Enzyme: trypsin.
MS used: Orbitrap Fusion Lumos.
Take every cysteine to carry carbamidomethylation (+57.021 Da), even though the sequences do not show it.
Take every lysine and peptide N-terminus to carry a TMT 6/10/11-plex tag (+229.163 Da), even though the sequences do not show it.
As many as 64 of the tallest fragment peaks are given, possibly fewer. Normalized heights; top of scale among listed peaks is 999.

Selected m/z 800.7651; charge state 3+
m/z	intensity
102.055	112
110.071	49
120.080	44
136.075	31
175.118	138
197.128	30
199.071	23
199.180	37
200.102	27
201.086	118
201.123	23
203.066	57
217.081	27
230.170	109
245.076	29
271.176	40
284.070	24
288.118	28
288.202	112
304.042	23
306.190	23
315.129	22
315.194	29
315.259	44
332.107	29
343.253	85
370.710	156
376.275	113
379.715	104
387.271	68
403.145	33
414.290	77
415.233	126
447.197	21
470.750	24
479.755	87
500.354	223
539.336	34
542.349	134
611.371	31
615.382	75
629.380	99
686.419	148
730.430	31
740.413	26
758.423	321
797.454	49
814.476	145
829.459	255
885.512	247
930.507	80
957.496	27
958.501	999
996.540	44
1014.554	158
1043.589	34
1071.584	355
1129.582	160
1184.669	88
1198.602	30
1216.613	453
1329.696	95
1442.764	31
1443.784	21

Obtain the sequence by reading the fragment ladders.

Precursor m/z 800.7651 at 3+ works out to 2399.273 Da neutral mass.

We read the y series from the C-terminus, starting from water plus a proton (19.018):
y1 175.118: +156.100 = R
y2 288.202: +113.084 = L/I
y3 387.271: +99.069 = V
y4 500.354: +113.083 = L/I
y5 615.382: +115.028 = D
y6 686.419: +71.037 = A
y7 814.476: +128.057 = Q
y8 885.512: +71.036 = A
y9 1014.554: +129.042 = E
y10 1129.582: +115.028 = D
y11 1216.613: +87.031 = S
y12 1329.696: +113.083 = L/I
Intact peptide (MH+) less the final y ion: 1070.58 = an unresolved gap

b ladder as read from the N-terminus, with a proton (1.007) as the base:
b1 343.253: +342.246 = L/I with the terminal +229.16
b2 414.290: +71.037 = A
b3 542.349: +128.059 = Q
b4 629.380: +87.031 = S
b5 758.423: +129.043 = E
b6 829.459: +71.036 = A
b7 958.501: +129.042 = E
b8 1071.584: +113.083 = L/I
b9 1184.669: +113.085 = L/I

The match is IAQSEAELISDEAQADLVLR (calculated mass 2399.275 Da). The mass differences alone cannot distinguish L from I.

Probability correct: 99%
Interpreted peaks: 102.055 immonium E; 175.118 y1; 199.071 internal-SE-H2O; 200.102 internal-AQ; 201.086 internal-EA; 201.123 internal-IS; 203.066 internal-SD; 217.081 internal-SE; 230.170 cleaved tag; 245.076 internal-DE; 271.176 y2-NH3; 288.118 internal-SEA; 288.202 y2; 315.129 internal-QAD; 315.259 a1; 332.107 internal-SDE; 343.253 b1; 387.271 y3; 403.145 internal-SDEA; 414.290 b2; 500.354 y4; 542.349 b3; 611.371 b4-H2O; 615.382 y5; 629.380 b4; 686.419 y6; 730.430 a5; 740.413 b5-H2O; 758.423 b5; 797.454 y7-NH3; 814.476 y7; 829.459 b6; 885.512 y8; 930.507 a7; 958.501 b7; 996.540 y9-H2O; 1014.554 y9; 1043.589 a8; 1071.584 b8; 1129.582 y10; 1184.669 b9; 1198.602 y11-H2O; 1216.613 y11; 1329.696 y12